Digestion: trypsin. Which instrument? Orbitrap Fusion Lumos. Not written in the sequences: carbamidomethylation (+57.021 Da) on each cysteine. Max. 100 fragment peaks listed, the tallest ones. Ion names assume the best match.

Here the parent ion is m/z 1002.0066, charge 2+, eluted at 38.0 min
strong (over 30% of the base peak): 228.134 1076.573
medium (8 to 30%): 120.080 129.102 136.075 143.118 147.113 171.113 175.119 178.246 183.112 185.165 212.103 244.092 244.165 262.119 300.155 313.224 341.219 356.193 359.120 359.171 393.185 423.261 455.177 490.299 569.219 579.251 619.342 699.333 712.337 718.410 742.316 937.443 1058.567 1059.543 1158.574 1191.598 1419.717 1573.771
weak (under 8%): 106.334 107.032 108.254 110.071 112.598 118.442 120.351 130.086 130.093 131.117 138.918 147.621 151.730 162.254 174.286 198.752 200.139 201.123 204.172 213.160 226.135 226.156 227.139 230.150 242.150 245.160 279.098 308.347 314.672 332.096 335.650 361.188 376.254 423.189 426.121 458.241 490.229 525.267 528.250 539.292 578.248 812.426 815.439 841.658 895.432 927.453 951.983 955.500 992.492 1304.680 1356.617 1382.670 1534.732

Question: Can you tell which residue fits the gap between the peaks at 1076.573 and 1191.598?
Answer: Delta = 115.025; match: aspartate (D) (residue mass 115.027).

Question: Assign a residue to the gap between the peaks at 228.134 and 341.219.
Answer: Peak-to-peak difference 113.085; matches leucine or isoleucine (L/I), residue mass 113.084.

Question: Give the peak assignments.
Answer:
y1: 147.113
y3: 376.254
y4: 490.299
y5: 619.342
y6: 718.410
y9: 1076.573
y10: 1191.598
y11: 1304.680
y12: 1419.717
y13: 1534.732
b2: 171.113
b3: 228.134
b4: 341.219
b7: 699.333
b8: 812.426
b9: 927.453
y1-H2O: 129.102
y1-NH3: 130.086
y9-H2O: 1058.567
y9-NH3: 1059.543
a2: 143.118
a3: 200.139
a4: 313.224
internal-GGLQ: 356.193
internal-QDD: 359.120
internal-PNF: 359.171
internal-NFV: 361.188
internal-PNFV: 458.241
internal-NFVE: 490.229
imm F: 120.080

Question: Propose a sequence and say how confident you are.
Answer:
1. IGGLQDDIDPNFVENTKK: 99%